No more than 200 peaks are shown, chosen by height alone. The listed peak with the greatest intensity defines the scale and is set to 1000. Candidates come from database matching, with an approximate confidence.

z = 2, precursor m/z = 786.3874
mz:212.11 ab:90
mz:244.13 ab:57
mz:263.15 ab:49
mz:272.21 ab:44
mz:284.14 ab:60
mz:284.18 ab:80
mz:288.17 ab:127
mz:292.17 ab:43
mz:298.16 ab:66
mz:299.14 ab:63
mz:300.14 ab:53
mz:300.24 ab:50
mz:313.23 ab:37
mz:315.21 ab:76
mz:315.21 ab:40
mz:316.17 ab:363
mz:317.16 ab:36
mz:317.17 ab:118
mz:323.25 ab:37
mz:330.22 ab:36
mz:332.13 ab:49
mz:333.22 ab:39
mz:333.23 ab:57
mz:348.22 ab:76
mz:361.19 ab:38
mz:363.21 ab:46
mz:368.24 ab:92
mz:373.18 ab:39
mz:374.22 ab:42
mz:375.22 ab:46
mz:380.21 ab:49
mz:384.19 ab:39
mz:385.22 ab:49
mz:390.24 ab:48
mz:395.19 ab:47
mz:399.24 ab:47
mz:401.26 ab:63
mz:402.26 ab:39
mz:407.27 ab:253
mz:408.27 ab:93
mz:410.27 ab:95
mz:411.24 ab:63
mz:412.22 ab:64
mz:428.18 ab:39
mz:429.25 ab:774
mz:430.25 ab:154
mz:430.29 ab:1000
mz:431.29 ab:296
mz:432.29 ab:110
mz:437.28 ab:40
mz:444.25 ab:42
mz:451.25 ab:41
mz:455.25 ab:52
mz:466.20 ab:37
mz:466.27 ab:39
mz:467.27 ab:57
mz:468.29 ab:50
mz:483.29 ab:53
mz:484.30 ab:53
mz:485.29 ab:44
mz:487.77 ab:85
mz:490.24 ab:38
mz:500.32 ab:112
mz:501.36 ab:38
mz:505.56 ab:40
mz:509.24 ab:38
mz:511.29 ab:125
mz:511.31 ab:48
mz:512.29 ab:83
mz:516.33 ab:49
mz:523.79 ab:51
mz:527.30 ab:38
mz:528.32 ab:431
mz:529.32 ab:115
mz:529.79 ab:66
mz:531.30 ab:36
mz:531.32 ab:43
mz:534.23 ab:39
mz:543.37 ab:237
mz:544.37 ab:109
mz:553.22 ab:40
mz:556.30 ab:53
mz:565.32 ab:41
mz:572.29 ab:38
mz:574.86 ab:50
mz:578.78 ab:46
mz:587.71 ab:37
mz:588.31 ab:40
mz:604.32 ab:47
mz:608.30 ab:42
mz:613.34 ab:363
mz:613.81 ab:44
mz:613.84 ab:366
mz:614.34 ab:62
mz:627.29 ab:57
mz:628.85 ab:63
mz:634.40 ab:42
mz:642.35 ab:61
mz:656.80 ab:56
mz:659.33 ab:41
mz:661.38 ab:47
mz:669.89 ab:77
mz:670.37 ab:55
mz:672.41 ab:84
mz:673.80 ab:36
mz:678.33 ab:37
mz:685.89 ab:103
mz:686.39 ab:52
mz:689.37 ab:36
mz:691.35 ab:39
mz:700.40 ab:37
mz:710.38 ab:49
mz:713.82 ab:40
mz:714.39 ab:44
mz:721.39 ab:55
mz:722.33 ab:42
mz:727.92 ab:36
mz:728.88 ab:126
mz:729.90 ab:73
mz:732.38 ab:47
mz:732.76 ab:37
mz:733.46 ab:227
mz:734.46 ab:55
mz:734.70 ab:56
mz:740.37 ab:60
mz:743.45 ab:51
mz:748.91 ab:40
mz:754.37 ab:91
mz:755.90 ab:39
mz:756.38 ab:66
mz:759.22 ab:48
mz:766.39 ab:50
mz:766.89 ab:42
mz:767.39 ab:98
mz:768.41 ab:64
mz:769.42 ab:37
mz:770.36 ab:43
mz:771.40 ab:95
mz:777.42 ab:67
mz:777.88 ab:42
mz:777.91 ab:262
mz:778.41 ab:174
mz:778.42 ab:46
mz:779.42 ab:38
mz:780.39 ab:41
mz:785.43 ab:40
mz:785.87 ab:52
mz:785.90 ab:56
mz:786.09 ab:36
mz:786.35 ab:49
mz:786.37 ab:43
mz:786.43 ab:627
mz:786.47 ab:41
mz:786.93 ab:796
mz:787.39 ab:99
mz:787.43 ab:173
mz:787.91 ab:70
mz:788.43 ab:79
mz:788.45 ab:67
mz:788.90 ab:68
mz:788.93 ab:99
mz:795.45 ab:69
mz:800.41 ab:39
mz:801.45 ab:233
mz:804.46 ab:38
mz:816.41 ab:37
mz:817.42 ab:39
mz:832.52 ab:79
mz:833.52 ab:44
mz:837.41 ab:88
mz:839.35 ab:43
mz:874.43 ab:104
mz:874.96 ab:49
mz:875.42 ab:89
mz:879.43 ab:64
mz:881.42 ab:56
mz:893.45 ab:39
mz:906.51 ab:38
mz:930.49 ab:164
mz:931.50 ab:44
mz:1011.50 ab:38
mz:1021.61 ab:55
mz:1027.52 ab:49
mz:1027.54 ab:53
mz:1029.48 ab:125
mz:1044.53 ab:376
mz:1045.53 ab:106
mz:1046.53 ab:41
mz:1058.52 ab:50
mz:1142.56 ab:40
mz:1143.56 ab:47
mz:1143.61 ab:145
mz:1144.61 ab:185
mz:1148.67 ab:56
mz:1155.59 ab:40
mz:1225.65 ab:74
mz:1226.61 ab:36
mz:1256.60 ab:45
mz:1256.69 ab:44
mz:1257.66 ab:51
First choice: NSNLVNEEELPWK, high
PTMs: none | Chemical formula: C69H106N18O24 | Monoisotopic mass: 1570.7627 Da | Mass error: -1.6 ppm | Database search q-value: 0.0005 | Source protein: Lipid droplet phospholipase 1 (LPL1, Q08448) | Taxon: Saccharomyces cerevisiae | Observed mass: 1570.760 Da | Termini: one end was not made by the enzyme | Residues the ladder does not order: N1-S2, W12-K13
Explained peaks: y3 = 430.29 | b4 = 429.25 | b5 = 528.32 | y8 = 1044.53 | b3 = 316.17 | y3 iso1 = 431.29 | y4 = 543.37 | y6 = 801.45 | y7 = 930.49 | y9 = 1143.61 | a3 = 288.17 | b5-NH3 = 511.29 | b9 = 1029.48 | b5 iso1 = 529.32 | a5 = 500.32 | y4 iso1 = 544.37 | y8 iso1 = 1045.53 | y11++ = 685.89 | b7 = 771.40 | b7-NH3 = 754.37 | y5 = 672.41 | b3-H2O = 298.16 | b6 = 642.35 | y2 = 333.23 | y7 iso1 = 931.50 | y10 = 1256.69 | b10 = 1142.56 | b9-H2O = 1011.50

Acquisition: Derived from Saccharomyces cerevisiae. Conditions of this sample: strain: BY4741; material: isolated vacuoles; genotype: vps35 deletion; time: stationary phase. Proteins were cut into peptides with trypsin. Low-resolution MS/MS; allow 0.5 m/z on fragment masses.